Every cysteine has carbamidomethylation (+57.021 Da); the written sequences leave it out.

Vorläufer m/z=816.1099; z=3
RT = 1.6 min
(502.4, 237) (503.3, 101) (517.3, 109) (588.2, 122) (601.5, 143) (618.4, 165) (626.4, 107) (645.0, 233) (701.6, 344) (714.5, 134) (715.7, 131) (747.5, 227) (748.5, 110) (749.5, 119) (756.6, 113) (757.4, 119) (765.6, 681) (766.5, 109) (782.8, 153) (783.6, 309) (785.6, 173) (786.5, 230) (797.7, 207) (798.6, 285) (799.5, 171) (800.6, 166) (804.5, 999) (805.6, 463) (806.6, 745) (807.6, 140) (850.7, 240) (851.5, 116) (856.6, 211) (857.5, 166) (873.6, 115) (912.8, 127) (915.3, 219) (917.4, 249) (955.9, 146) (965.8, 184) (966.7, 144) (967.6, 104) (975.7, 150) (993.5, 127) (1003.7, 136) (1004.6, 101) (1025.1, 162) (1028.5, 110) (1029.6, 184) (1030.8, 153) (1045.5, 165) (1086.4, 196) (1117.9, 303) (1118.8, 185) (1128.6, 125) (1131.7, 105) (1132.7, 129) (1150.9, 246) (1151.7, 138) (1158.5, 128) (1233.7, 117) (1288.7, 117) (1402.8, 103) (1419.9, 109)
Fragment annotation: 517.3 [y4], 618.4 [y5], 747.5 [y6], 804.5 [y7], 917.4 [y8], 1045.5 [y9], 975.7 [y17²⁺], 1025.1 [y18²⁺], 1117.9 [y20²⁺], 1288.7 [b12], 701.6 [b13²⁺], 765.6 [b14²⁺], 850.7 [b16²⁺], 915.3 [b17²⁺], 965.8 [b18²⁺], 1029.6 [b19²⁺], 1086.4 [b20²⁺], 1150.9 [b21²⁺], 1028.5 [y9-NH3], 756.6 [b14-H2O²⁺], 748.5 [y6 iso1], 805.6 [y7 iso1]
Potential peptides:
- LVNAVQQDVHAILQLGETQIEK | 99%
Modifications: none; Chemical formula: C107H180N30O35; Monoisotopic mass: 2445.3227 Da; Precursor mass error: -6.1 ppm

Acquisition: Digestion protease: trypsin. The experiment used LTQ Orbitrap Velos as its mass spectrometer. Fragments were measured at unit resolution, so match them within 0.5 m/z.